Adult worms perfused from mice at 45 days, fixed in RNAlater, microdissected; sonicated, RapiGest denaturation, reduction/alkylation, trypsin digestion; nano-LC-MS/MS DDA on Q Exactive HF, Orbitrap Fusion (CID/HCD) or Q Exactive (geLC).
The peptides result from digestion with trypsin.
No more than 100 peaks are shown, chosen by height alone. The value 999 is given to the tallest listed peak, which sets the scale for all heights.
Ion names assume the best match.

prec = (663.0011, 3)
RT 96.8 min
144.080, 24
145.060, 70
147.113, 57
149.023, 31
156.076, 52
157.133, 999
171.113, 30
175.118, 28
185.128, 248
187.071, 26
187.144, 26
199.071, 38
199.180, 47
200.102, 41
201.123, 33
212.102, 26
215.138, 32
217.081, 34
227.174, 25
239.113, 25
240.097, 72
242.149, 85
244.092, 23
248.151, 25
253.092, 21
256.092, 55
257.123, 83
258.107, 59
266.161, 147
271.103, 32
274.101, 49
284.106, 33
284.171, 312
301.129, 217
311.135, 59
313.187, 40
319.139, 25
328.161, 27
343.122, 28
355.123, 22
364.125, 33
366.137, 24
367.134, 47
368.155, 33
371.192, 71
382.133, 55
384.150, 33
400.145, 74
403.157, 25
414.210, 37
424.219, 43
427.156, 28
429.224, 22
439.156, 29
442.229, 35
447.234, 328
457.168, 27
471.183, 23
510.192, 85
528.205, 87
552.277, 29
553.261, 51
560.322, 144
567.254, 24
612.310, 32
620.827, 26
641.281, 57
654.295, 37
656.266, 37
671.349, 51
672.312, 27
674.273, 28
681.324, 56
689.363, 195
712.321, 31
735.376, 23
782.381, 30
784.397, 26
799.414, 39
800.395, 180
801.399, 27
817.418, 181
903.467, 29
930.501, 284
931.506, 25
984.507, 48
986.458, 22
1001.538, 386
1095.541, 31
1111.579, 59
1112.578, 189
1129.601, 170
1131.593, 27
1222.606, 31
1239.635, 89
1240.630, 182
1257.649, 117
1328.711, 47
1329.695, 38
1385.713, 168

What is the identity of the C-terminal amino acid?
That is lysine (K).

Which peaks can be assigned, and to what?
147.113: y1 +K | 284.171: y2 +H | 447.234: y3 +Y | 560.322: y4 +I | 689.363: y5 +E | 817.418: y6 +Q | 930.501: y7 +L | 1001.538: y8 +A | 1129.601: y9 +Q | 1257.649: y10 +Q | 1385.713: y12 +GA | 185.128: b2 +AI | 242.149: b3 +G | 986.458: b11 | 266.161: y2-H2O | 429.224: y3-H2O | 671.349: y5-H2O | 799.414: y6-H2O | 800.395: y6-NH3 | 984.507: y8-NH3 | 1111.579: y9-H2O | 1112.578: y9-NH3 | 1239.635: y10-H2O | 1240.630: y10-NH3 | 641.281: b8-H2O | 712.321: b9-H2O | 157.133: a2 | 145.060: internal GS | 171.113: internal IG | 187.071: internal EG | 199.071: internal SE-H2O | 200.102: internal AQ | 217.081: internal SE | 240.097: internal QE-H2O | 256.092: internal GSE-H2O | 257.123: internal QQ | 258.107: internal QE | 274.101: internal GSE | 301.129: internal YH | 313.187: internal QAL | 328.161: internal AQQ | 371.192: internal LQE | 414.210: internal IYH | 442.229: internal ALQE | 801.399: y6-NH3 isotope | 931.506: y7 isotope

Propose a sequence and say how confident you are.
AIGSGSEGAQQALQEIYHK - 0.99